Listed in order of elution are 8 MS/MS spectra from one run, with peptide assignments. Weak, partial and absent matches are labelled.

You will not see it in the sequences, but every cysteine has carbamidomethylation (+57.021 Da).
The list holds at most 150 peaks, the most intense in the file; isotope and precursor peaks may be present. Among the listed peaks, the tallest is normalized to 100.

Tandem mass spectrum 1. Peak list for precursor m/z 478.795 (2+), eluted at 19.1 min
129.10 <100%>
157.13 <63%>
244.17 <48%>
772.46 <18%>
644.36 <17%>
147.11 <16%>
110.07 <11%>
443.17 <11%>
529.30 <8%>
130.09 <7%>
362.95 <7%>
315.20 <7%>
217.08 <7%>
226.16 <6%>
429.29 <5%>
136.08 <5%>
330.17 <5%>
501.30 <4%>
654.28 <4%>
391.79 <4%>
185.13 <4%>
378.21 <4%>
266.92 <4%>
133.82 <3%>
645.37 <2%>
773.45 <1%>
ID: AIKSEIAPK
Posterior probability: 0.99
PTMs: none
Share of listed intensity explained: 85%
Cleavages seen: 6 of 8
Measured neutral mass: 955.575 Da
Order not fixed by the main ion series: A1-I2, S4-E5
Ion assignments: 129.10 y1-H2O, 130.09 y1-NH3, 147.11 y1, 157.13 a2, 185.13 b2, 217.08 internal-SE, 226.16 y2-H2O, 244.17 y2, 315.20 y3, 330.17 internal-SEI, 378.21 y7-NH3²⁺, 501.30 a5, 529.30 b5, 644.36 y6, 645.37 y6 isotope, 772.46 y7, 773.45 y7 isotope

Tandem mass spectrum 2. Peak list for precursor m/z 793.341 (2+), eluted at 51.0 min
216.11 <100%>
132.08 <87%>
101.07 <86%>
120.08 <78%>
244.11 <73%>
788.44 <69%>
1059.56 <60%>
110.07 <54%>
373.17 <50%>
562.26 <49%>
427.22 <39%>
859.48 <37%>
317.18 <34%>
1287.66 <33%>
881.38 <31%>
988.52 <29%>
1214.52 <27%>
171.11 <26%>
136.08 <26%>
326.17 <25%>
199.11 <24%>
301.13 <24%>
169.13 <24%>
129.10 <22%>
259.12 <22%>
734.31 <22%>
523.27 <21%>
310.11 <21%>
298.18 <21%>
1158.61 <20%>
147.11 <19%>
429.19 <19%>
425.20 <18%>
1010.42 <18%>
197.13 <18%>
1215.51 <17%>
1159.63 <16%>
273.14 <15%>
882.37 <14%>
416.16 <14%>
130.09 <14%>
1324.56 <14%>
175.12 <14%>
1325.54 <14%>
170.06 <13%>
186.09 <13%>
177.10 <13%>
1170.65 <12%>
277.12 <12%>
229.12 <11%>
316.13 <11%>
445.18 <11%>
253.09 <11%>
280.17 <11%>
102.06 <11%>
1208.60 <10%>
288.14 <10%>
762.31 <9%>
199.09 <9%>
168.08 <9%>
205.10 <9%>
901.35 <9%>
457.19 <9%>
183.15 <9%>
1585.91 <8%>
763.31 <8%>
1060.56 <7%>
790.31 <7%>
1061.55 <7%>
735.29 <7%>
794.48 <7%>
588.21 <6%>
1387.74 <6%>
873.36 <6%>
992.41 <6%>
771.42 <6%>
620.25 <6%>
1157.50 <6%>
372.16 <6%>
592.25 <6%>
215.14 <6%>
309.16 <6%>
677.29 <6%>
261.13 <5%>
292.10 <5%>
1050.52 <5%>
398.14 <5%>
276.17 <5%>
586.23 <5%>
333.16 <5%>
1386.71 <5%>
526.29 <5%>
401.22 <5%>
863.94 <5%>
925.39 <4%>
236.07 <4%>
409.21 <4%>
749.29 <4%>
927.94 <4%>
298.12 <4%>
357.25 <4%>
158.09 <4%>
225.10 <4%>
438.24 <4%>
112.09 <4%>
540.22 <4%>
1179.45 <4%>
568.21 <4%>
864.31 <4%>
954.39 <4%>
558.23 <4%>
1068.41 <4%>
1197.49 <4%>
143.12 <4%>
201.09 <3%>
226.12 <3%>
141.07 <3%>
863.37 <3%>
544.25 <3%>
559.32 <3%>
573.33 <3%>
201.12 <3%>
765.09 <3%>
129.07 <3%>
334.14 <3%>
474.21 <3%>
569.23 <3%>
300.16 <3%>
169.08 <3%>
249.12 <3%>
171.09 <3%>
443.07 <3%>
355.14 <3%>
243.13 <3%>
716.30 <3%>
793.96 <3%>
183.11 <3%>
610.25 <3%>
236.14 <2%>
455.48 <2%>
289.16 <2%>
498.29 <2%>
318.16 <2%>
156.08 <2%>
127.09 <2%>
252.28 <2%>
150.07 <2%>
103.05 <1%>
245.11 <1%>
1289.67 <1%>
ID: GWQGFEFGDHYDK
Posterior probability: 0.99
PTMs: none
Share of listed intensity explained: 39%
Cleavages seen: 11 of 12
Measured neutral mass: 1584.667 Da
Order not fixed by the main ion series: G1-W2
Ion assignments: 101.07 immonium Q, 102.06 immonium E, 110.07 immonium H, 120.08 immonium F, 129.10 y1-H2O, 130.09 y1-NH3, 136.08 immonium Y, 147.11 y1, 216.11 a2, 244.11 b2, 245.11 b2 isotope, 310.11 internal-GDH, 333.16 internal-QGF, 355.14 b3-NH3, 372.16 b3, 416.16 internal-DHY, 425.20 y3, 429.19 b4, 457.19 internal-FGDH, 544.25 y4-H2O, 562.26 y4, 677.29 y5, 716.30 y6-H2O, 734.31 y6, 863.37 y7-H2O, 881.38 y7, 992.41 y8-H2O, 1010.42 y8, 1157.50 y9, 1197.49 y10-NH3, 1214.52 y10, 1324.56 b11, 1325.54 y11-NH3
Looks chimeric with: TPVEVAEAPGFVVNR/2 at m/z 792.93, with 175.12 y1, 199.11 b2, 289.16 y2, 298.18 b3, 427.22 b4, 526.29 b5, 788.44 y7, 859.48 y8, 988.52 y9, 1059.56 y10

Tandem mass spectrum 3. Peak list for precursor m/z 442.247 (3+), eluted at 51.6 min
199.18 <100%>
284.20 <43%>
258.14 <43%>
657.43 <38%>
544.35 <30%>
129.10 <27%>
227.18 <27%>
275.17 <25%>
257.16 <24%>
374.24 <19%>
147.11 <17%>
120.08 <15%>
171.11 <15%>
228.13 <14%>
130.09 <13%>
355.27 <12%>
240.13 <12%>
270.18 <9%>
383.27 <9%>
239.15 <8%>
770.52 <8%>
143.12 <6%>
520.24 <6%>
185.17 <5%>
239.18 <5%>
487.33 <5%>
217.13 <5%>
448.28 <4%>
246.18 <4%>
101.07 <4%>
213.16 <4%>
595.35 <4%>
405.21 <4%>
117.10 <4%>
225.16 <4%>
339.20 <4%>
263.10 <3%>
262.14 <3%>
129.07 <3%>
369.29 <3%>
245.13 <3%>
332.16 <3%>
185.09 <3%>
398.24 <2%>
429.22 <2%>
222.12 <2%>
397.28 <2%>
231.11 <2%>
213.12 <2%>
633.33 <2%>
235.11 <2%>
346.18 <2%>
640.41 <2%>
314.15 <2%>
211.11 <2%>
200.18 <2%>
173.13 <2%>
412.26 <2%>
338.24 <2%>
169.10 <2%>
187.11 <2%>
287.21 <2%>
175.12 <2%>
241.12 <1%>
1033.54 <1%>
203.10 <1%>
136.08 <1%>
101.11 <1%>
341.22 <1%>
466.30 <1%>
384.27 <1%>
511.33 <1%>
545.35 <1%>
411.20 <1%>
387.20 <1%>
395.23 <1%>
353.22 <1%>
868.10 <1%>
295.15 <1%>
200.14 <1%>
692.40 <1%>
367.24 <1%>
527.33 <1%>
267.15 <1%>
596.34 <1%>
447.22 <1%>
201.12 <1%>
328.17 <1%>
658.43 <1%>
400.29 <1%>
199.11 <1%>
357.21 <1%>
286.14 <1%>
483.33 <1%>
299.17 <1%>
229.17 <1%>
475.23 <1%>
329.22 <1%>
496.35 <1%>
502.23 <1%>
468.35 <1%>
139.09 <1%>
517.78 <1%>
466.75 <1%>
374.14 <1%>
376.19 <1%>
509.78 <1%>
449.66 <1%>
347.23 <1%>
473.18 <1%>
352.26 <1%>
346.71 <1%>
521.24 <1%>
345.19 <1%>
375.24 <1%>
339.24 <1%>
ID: KEFDLPFTTVK
Posterior probability: 0.99
PTMs: none
Share of listed intensity explained: 23%
Cleavages seen: 9 of 10
Measured neutral mass: 1323.719 Da
Order not fixed by the main ion series: K1-E2
Ion assignments: 101.11 a1, 120.08 immonium F, 129.10 y1-H2O, 130.09 y1-NH3, 147.11 y1, 240.13 b2-H2O, 241.12 b2-NH3, 246.18 y2, 258.14 b2, 329.22 y3-H2O, 346.71 y6²⁺, 347.23 y3, 387.20 b3-H2O, 405.21 b3, 448.28 y4, 502.23 b4-H2O, 520.24 b4, 521.24 b4 isotope, 595.35 y5, 633.33 b5, 692.40 y6

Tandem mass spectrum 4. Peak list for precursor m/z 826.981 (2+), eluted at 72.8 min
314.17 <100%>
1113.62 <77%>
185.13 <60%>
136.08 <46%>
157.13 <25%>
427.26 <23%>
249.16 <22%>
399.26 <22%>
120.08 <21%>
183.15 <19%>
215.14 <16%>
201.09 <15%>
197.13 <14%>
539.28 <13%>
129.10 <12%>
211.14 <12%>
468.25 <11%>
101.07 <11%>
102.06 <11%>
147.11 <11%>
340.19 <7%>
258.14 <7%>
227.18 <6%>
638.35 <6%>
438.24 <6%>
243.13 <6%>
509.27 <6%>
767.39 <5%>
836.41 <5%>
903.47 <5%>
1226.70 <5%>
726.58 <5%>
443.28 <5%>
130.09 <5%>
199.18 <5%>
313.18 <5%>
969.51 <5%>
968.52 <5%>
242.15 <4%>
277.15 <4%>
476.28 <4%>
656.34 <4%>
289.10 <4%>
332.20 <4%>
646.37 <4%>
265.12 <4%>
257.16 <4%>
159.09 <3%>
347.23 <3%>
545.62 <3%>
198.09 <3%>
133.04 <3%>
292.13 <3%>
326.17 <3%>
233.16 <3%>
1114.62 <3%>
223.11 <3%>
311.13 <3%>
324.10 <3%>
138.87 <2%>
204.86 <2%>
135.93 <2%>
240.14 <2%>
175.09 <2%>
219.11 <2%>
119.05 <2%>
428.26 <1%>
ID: LAEIIPIEQAVESLK
Posterior probability: 0.99
PTMs: none
Share of listed intensity explained: 68%
Cleavages seen: 9 of 14
Measured neutral mass: 1651.947 Da
Order not fixed by the main ion series: L1-A2, P6-I7, E8-Q9, A10-V11, S13-L14
Ion assignments: 101.07 immonium Q, 102.06 immonium E, 129.10 y1-H2O, 130.09 y1-NH3, 147.11 y1, 157.13 a2, 183.15 internal-IP-CO, 185.13 b2, 199.18 internal-II-CO, 201.09 internal-AE, 211.14 internal-IP, 215.14 internal-EI-CO, 227.18 internal-II, 243.13 internal-EI, 314.17 b3, 340.19 internal-PIE, 347.23 y3, 399.26 a4, 427.26 b4, 428.26 b4 isotope, 468.25 internal-PIEQ, 476.28 y4, 539.28 internal-PIEQA, 638.35 internal-PIEQAV, 646.37 y6, 903.47 y8, 1113.62 y10, 1114.62 y10 isotope, 1226.70 y11
Looks chimeric with: IYTSEYCQLNGALGAALFAYQK/3 at m/z 827.75, with 277.15 b2, 438.24 y3, 509.27 y4, 656.34 y5, 968.52 y9

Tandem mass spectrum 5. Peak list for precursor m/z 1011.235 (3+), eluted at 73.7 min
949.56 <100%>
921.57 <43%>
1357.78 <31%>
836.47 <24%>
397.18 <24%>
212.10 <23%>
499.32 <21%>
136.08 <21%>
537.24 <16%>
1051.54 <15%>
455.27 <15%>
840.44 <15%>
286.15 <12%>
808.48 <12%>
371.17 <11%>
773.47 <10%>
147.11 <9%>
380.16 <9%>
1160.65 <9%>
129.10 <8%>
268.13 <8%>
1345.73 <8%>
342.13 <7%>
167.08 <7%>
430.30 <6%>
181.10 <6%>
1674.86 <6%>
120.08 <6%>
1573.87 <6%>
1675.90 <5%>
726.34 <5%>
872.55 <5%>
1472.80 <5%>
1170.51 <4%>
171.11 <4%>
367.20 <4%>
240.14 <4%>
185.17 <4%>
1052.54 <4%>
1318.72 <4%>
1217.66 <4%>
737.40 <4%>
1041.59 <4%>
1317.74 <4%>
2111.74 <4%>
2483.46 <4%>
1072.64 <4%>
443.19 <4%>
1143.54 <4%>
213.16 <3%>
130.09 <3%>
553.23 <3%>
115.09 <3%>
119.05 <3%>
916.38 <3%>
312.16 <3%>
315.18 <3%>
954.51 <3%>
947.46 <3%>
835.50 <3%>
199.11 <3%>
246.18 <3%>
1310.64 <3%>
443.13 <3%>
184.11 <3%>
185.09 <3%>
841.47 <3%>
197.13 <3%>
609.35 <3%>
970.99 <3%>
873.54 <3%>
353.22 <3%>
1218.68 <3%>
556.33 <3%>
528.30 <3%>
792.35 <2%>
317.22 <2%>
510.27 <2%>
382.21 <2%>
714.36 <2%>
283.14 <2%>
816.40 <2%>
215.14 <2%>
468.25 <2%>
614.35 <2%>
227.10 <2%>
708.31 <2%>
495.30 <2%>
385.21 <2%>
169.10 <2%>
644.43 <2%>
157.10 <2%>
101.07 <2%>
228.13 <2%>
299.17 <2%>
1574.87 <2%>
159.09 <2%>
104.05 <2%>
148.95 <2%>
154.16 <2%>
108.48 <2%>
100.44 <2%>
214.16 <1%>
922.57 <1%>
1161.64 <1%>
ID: NAIRPGQVLPNGQITDPSTSLVETLLAVK
Posterior probability: 0.99
PTMs: none
Share of listed intensity explained: 51%
Cleavages seen: 19 of 28
Measured neutral mass: 3030.683 Da
Order not fixed by the main ion series: N1-I3, P5-G6, P10-N11, P17-L21, T24-L25
Ion assignments: 101.07 immonium Q, 129.10 y1-H2O, 130.09 y1-NH3, 147.11 y1, 246.18 y2, 283.14 internal-PGQ, 299.17 b3, 317.22 y3, 382.21 internal-PGQV, 397.18 internal-PNGQ, 430.30 y4, 455.27 b4, 609.35 b6, 644.43 y6, 737.40 b7, 773.47 y7, 808.48 a8, 836.47 b8, 872.55 y8, 921.57 a9, 922.57 a9 isotope, 949.56 b9, 1160.65 b11, 1161.64 b11 isotope, 1217.66 b12, 1317.74 a13, 1345.73 b13, 1357.78 y13, 1472.80 y14, 1573.87 y15, 1574.87 y15 isotope, 1674.86 b16

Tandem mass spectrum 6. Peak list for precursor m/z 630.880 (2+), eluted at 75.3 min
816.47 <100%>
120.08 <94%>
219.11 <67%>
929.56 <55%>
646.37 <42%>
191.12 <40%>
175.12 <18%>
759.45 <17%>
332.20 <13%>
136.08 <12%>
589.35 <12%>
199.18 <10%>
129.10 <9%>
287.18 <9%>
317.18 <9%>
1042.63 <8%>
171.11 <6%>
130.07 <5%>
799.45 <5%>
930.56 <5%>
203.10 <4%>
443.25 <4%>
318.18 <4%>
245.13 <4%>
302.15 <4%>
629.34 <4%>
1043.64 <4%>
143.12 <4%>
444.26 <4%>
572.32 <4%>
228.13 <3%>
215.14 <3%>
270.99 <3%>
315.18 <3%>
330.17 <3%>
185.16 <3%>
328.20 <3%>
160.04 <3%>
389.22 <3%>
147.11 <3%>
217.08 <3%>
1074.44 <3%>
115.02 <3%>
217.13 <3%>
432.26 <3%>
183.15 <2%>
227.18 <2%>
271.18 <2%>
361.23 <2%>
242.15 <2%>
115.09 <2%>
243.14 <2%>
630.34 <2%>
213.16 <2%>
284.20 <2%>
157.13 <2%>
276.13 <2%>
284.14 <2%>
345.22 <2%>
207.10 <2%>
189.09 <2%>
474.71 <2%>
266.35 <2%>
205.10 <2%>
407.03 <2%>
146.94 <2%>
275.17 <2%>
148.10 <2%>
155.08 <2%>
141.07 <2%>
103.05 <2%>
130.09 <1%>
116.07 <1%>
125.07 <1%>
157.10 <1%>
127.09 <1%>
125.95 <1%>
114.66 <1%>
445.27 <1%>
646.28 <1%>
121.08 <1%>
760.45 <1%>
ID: FAIIGLGPFGLR
Posterior probability: 0.99
PTMs: none
Share of listed intensity explained: 79%
Cleavages seen: 8 of 11
Measured neutral mass: 1259.745 Da
Order not fixed by the main ion series: F1-A2, P8-F9, G10-L11
Ion assignments: 120.08 immonium F, 121.08 immonium F isotope, 127.09 internal-GP-CO, 143.12 internal-IG-CO, 155.08 internal-GP, 171.11 internal-IG, 175.12 y1, 191.12 a2, 199.18 internal-II-CO, 205.10 internal-FG, 217.13 internal-PF-CO, 219.11 b2, 227.18 internal-II, 228.13 internal-GLG, 245.13 internal-PF, 271.18 y2-NH3, 284.20 internal-IIG, 302.15 internal-GPF, 315.18 y6-NH3²⁺, 318.18 internal-FGL, 328.20 y3-NH3, 332.20 b3, 345.22 y3, 572.32 y5-NH3, 589.35 y5, 646.37 y6, 759.45 y7, 760.45 y7 isotope, 799.45 y8-NH3, 816.47 y8, 929.56 y9, 930.56 y9 isotope, 1042.63 y10, 1043.64 y10 isotope

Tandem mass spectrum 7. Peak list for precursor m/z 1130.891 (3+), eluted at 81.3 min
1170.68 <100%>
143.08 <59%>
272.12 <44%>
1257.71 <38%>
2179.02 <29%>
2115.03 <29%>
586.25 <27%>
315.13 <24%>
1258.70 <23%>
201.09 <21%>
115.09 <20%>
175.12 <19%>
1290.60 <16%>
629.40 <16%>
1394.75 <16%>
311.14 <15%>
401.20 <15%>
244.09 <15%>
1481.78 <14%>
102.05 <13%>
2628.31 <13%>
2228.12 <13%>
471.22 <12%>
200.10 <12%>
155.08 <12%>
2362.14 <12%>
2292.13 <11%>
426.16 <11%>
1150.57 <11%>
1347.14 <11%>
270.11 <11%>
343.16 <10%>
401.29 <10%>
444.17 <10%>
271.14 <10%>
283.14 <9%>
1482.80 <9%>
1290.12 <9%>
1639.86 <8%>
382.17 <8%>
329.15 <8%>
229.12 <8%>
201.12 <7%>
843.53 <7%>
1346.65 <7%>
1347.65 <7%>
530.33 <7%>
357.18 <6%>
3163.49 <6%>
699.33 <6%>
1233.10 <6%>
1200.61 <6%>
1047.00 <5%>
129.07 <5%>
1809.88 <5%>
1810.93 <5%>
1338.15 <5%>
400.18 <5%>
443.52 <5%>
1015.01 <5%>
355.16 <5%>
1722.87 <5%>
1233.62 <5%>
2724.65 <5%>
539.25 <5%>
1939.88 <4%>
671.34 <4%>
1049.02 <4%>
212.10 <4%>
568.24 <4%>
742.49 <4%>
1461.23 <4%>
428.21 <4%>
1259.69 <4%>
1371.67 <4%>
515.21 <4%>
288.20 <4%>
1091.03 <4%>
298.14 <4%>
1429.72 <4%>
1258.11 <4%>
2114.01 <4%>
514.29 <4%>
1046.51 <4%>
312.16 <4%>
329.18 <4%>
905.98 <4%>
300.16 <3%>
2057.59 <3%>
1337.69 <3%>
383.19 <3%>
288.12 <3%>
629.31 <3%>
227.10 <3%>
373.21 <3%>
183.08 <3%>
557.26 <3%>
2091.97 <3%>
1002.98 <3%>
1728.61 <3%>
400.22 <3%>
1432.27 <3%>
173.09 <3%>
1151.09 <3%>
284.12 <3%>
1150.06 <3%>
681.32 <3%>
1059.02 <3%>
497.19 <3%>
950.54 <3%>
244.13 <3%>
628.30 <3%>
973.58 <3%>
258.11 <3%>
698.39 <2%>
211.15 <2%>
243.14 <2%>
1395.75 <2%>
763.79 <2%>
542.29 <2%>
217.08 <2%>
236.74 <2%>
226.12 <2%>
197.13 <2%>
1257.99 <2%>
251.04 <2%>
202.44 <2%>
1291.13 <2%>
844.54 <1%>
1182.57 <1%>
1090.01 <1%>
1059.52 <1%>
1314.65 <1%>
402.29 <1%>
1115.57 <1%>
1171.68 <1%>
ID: AAEAGADILDTAISSMSM(ox)GTSHSPTETIVEILR
Posterior probability: 0.60
Other candidates: AAEAGADILDTAISSM(ox)SMGTSHSPTETIVEILR, 0.40
Measured neutral mass: 3389.651 Da
Ion assignments (top candidate): 102.05 immonium E, 115.09 a2, 129.07 internal-AG, 143.08 b2, 155.08 internal-TA-H2O, 173.09 internal-TA, 175.12 y1, 183.08 internal-AE-H2O, 200.10 internal-AGA, 201.09 internal-AE, 201.12 internal-IS, 217.08 internal-DT, 229.12 internal-DI, 244.09 internal-GAD, 244.13 a3, 258.11 internal-EAG, 270.11 internal-DTA-H2O, 272.12 b3, 288.12 internal-DTA, 288.20 y2, 300.16 internal-ADI, 315.13 internal-AGAD, 329.15 internal-AEAG, 343.16 b4, 357.18 internal-GADI, 373.21 internal-TAIS, 382.17 b5-H2O, 400.18 b5, 401.29 y3, 402.29 y3 isotope, 471.22 b6, 530.33 y4, 568.24 b7-H2O, 586.25 b7, 629.40 y5, 671.34 a8, 681.32 b8-H2O, 699.33 b8, 742.49 y6, 843.53 y7, 844.54 y7 isotope, 1002.98 y18²⁺, 1046.51 y19²⁺, 1090.01 y20²⁺, 1170.68 y10, 1171.68 y10 isotope, 1257.71 y11, 1290.12 y24²⁺, 1338.15 y25-NH3²⁺, 1346.65 y25²⁺, 1347.14 y25²⁺ isotope, 1347.65 y25²⁺ 2nd isotope, 1394.75 y12, 1395.75 y12 isotope, 1481.78 y13, 1482.80 y13 isotope, 1639.86 y15, 2091.97 y19, 2179.02 y20, 2228.12 y21-CH4SO, 2292.13 y21, 2628.31 y25-CH4SO

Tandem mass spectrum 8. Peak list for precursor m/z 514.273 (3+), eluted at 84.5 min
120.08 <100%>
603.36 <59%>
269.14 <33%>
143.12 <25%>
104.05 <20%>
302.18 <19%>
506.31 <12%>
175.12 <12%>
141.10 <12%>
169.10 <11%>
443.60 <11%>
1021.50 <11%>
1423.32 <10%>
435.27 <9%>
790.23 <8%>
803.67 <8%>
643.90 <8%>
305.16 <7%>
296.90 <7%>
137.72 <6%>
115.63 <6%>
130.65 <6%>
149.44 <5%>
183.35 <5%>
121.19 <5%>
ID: GLNFEVMFPAIFR
Posterior probability: 0.90
PTMs: none
Share of listed intensity explained: 69%
Cleavages seen: 4 of 12
Measured neutral mass: 1539.797 Da
Order not fixed by the main ion series: G1-F8, I11-F12
Ion assignments: 104.05 immonium M, 120.08 immonium F, 141.10 internal-PA-CO, 143.12 a2, 169.10 internal-PA, 175.12 y1, 302.18 y5²⁺, 305.16 y2-NH3, 435.27 y3, 506.31 y4, 603.36 y5

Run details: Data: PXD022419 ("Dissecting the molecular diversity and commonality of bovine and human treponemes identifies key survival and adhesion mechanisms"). Experimental condition: material: cell pellet. Protein cleavage by trypsin. Acquisition instrument: Q Exactive.